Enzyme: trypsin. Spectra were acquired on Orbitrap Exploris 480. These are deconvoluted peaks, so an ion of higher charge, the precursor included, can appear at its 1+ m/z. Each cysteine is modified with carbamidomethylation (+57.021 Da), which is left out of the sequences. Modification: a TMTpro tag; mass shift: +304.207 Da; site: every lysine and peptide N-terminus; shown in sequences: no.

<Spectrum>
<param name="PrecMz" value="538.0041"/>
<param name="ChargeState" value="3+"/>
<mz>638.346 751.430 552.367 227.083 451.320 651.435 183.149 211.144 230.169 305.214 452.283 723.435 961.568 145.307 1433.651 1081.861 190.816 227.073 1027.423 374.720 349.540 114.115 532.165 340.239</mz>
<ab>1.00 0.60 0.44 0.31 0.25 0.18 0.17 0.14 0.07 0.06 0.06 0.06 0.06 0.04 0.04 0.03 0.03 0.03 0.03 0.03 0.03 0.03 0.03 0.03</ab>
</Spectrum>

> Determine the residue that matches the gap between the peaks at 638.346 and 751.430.
Delta = 113.084; match: leucine or isoleucine (L/I) (residue mass 113.084).

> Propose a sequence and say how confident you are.
FADIPLVTK - 99%

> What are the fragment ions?
internal IP-CO	183.149
internal IP	211.144
cleaved tag	305.214
y1	451.320
b1	452.283
y2	552.367
b3	638.346
y3	651.435
a4	723.435
b4	751.430
b6	961.568